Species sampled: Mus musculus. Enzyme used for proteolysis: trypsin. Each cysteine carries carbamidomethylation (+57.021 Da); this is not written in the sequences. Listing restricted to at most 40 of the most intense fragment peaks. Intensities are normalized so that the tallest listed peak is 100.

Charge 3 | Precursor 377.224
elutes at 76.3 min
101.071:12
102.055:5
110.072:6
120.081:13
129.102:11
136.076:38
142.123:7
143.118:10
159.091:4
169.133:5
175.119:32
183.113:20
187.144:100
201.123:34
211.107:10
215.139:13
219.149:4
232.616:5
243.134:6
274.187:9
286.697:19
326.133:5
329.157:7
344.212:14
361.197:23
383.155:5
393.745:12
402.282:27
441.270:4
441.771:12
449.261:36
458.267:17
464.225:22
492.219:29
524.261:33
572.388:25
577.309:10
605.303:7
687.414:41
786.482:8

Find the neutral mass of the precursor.
1128.650 Da. Working: subtract the proton mass 1.00728 from the m/z, then multiply by 3.

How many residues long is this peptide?
Length: 10 residues.

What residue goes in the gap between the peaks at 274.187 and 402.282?
Peak-to-peak difference 128.095; matches lysine (K), residue mass 128.095.

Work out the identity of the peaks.
175.119: y1, 274.187: y2, 402.282: y3, 572.388: y5, 286.697: y5^2, 687.414: y6, 344.212: y6^2, 786.482: y7, 393.745: y7^2, 458.267: y8^2, 215.139: b2, 449.261: y8-H2O^2, 187.144: a2, 243.134: int(IE), 102.055: Imm-E

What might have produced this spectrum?
TIEVDGIKVR
Chance of being right: 0.99
Likely also present: DRGYIYWR, charge 3, m/z 376.86; its peaks: 329.157: b3, 361.197: y2, 492.219: b4, 524.261: y3, 605.303: b5